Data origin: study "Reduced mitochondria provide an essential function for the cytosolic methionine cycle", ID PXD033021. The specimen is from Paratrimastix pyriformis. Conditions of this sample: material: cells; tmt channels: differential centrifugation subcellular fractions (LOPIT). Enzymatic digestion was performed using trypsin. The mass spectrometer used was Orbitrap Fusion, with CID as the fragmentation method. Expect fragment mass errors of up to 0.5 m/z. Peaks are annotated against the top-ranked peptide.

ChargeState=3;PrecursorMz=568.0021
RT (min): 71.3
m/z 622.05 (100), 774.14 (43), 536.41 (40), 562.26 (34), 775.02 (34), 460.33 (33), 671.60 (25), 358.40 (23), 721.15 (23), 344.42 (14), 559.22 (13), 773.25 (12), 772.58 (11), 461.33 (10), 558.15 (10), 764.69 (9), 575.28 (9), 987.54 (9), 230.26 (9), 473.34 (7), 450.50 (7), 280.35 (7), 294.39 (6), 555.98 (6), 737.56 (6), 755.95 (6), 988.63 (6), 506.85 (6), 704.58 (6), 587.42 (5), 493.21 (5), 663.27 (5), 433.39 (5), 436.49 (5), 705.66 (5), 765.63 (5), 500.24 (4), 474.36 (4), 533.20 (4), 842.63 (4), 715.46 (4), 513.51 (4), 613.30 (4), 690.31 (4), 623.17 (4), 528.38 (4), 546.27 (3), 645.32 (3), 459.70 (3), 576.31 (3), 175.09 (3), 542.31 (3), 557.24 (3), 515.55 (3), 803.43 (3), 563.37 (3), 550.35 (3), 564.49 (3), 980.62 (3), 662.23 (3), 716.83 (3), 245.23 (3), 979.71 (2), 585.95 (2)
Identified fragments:
175.09: y1
358.40: b2^2
460.33: y4
461.33: y4 13C
506.85: b5^2
558.15: y10^2
562.26: prec-H2O^3
575.28: y5
576.31: y5 13C
587.42: b1
622.05: b7^2
671.60: b8^2
690.31: y6
715.46: b2
721.15: b9^2
764.69: b10^2
803.43: y7
987.54: y9
988.63: y9 13C
Candidate: [TMT6plex]-K[TMT6plex]QPSLDDVVSR (confidence 0.99)
Mods: a TMT 6/10/11-plex tag on the N-terminus and a TMT 6/10/11-plex tag on K1
Elemental formula: C68[13C]8H130N18[15N]2O23
Calculated monoisotopic mass: 1700.9827 Da
Precursor error: +1.1 ppm
Bonds covered: 9 of 10
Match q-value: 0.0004
From protein: DEAD-box ATP-dependent RNA helicase 28 (PAPYR_582, A0ABQ8UTZ3)
Position in protein: 119-129